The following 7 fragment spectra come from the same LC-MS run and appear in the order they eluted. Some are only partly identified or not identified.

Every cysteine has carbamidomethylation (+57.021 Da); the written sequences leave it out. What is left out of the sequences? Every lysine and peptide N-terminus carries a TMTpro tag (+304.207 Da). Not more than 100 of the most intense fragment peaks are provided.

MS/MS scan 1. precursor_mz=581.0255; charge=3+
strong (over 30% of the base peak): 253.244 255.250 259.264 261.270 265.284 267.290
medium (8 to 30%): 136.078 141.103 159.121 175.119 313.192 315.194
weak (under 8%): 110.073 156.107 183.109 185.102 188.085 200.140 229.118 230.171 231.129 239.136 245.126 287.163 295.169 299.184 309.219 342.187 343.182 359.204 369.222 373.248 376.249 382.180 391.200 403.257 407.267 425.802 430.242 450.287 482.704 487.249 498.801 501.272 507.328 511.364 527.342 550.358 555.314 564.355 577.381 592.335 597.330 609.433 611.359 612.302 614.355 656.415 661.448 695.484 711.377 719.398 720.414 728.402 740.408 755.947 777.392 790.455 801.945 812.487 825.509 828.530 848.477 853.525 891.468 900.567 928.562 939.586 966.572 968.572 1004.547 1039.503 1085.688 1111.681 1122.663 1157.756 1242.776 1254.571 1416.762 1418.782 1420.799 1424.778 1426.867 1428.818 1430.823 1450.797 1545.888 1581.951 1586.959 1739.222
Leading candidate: KLYNIAAPSR (prob. 90%)
Elemental formula: C67[13C]14H135N17[15N]4O20
Intensity explained: 9%
Stretches of unproven order: P8-S9
Peaks accounted for:
* 175.119 = y1
* 359.204 = y3
* 430.242 = y4
* 501.272 = y5
* 614.355 = y6
* 728.402 = y7
* 891.468 = y8
* 1004.547 = y9
* 425.802 = b2(2+)
* 507.328 = b3(2+)
* 564.355 = b4(2+)
* 656.415 = b6(2+)
* 245.126 = y2-NH3
* 597.330 = y6-NH3
* 711.377 = y7-NH3
* 136.078 = imm Y

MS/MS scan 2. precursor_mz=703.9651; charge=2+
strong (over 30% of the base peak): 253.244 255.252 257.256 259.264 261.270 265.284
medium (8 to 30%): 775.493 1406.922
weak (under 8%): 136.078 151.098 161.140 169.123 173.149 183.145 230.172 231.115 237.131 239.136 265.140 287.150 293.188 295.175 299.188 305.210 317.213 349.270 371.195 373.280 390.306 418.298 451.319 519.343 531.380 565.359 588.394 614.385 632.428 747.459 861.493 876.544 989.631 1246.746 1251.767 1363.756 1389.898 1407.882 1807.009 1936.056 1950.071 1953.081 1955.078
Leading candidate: IITPLNK (prob. 90%)
Elemental formula: C53[13C]14H117N11[15N]4O16
Intensity explained: 10%
Organism: Cricetulus griseus
Stretches of unproven order: P4-L5
Peaks accounted for:
* 451.319 = y1
* 565.359 = y2
* 775.493 = y4
* 876.544 = y5
* 989.631 = y6
* 418.298 = b1
* 531.380 = b2
* 632.428 = b3
* 390.306 = a1
* 1406.922 = prec

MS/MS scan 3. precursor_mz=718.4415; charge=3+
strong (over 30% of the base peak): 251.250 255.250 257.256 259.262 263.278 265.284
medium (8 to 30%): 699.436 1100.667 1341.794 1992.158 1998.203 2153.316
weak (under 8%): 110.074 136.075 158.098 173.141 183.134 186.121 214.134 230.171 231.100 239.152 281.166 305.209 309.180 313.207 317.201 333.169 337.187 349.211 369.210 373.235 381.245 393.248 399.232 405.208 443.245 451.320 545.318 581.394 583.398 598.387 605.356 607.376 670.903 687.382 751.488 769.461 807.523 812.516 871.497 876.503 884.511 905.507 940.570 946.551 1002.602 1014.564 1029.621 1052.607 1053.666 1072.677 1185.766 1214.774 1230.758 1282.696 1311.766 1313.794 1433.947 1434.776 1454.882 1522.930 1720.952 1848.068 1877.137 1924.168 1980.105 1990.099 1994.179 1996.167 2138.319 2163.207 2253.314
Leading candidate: KYEAIQLTFK (prob. 90%)
Elemental formula: C83[13C]21H168N16[15N]6O25
Intensity explained: 13%
Stretches of unproven order: K1-E3
Peaks accounted for:
* 451.320 = y1
* 598.387 = y2
* 699.436 = y3
* 812.516 = y4
* 940.570 = y5
* 1053.666 = y6
* 1029.621 = b3
* 1100.667 = b4
* 607.376 = b5(2+)
* 1341.794 = b6
* 1454.882 = b7
* 769.461 = b8-H2O(2+)
* 2153.316 = prec
* 136.075 = imm Y

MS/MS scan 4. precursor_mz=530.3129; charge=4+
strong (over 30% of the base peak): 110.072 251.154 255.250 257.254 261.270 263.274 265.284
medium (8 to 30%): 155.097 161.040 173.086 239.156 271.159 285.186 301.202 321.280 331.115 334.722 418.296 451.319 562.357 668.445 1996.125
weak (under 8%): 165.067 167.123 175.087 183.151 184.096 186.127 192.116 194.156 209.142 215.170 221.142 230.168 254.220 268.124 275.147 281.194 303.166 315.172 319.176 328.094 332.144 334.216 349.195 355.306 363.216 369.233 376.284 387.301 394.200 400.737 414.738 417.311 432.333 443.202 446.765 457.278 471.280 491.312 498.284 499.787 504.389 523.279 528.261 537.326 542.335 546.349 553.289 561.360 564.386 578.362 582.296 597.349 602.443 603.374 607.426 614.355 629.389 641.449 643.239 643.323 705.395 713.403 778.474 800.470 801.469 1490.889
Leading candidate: ILHCLGLAEDIQK (prob. 98%)
Elemental formula: C82[13C]14H162N20[15N]4O26S
Intensity explained: 21%
Organism: Cricetulus griseus
Stretches of unproven order: L2-H3, L7-Q12
Peaks accounted for:
* 451.319 = y1
* 418.296 = b1
* 668.445 = b3
* 334.722 = b3(2+)
* 414.738 = b4(2+)
* 471.280 = b5(2+)
* 499.787 = b6(2+)
* 562.357 = y2-NH3
* 110.072 = imm H

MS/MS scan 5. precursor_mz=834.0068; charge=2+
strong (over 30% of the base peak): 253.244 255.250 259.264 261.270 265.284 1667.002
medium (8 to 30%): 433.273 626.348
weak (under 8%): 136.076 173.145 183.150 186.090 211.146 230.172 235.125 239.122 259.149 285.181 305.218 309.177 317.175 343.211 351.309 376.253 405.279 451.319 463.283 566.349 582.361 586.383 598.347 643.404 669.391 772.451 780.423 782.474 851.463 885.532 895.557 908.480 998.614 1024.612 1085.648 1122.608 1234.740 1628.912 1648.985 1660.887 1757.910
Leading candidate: QPIELLSMK (prob. 90%)
Elemental formula: C63[13C]14H133N13[15N]4O20S
Intensity explained: 32%
Stretches of unproven order: P2-I3
Peaks accounted for:
* 451.319 = y1
* 582.361 = y2
* 669.391 = y3
* 782.474 = y4
* 895.557 = y5
* 1024.612 = y6
* 1234.740 = y8
* 433.273 = b1
* 643.404 = b3
* 772.451 = b4
* 885.532 = b5
* 998.614 = b6
* 1085.648 = b7
* 405.279 = a1
* 1667.002 = prec

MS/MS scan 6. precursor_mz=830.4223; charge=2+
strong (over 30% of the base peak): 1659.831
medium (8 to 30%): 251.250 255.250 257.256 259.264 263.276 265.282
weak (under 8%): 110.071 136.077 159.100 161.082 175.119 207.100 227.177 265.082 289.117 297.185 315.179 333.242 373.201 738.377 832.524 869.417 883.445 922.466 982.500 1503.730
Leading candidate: CSSVMLLGMMAR (prob. 90%)
Elemental formula: C62[13C]7H123N17[15N]2O19S4
Intensity explained: 44%
Organism: Cricetulus griseus
Stretches of unproven order: C1-V4, L7-A11
Peaks accounted for:
* 175.119 = y1
* 922.466 = y8
* 738.377 = b4
* 869.417 = b5
* 982.500 = b6
* 1659.831 = prec

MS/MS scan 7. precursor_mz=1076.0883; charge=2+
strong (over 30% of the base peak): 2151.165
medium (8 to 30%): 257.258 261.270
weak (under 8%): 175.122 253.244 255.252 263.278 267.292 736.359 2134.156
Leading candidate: DMANPTALLLSAVMMLR (prob. 60%)
Peaks accounted for:
* 175.122 = y1
* 736.359 = b4
* 2151.165 = prec

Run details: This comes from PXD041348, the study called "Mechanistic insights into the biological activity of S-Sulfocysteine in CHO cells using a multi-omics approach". This sample is of Cricetulus griseus origin. The sample: run type: fraction series; strain: CHO-K1 GS; material: cells; extract: tryptic peptides, high pH reversed-phase fraction; fraction: fraction 4. The digesting enzyme was trypsin. Instrument of acquisition: timsTOF Pro.